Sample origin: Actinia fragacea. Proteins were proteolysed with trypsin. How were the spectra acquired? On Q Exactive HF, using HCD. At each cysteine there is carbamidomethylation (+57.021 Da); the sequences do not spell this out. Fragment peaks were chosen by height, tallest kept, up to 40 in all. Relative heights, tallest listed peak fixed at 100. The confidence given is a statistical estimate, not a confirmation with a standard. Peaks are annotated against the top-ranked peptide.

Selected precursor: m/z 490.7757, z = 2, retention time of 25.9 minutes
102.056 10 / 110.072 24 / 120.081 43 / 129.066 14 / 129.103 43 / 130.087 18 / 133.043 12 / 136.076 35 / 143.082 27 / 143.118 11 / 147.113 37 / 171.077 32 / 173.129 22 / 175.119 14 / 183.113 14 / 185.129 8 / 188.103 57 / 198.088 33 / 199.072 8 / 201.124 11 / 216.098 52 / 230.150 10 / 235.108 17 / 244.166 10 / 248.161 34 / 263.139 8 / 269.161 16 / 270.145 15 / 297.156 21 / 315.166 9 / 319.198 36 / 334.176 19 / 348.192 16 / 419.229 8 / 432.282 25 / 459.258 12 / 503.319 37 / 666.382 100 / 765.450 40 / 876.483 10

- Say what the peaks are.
  666.38 → y6
188.10 → a2
216.10 → b2
129.10 → y1-H2O
765.45 → y7
147.11 → y1
503.32 → y5
319.20 → y3
136.08 → immonium Y
248.16 → y2
198.09 → b2-H2O
432.28 → y4
173.13 → internal TV-CO
297.16 → b3-H2O
334.18 → internal VYA
130.09 → y1-NH3
235.11 → internal YA
348.19 → internal YAL
183.11 → internal TV-H2O
201.12 → internal TV
230.15 → y2-H2O
315.17 → b3
263.14 → internal VY
199.07 → b2-NH3
419.23 → internal YALA
185.13 → internal AL

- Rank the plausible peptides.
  {"NTVYALATK": "firm, 99%"}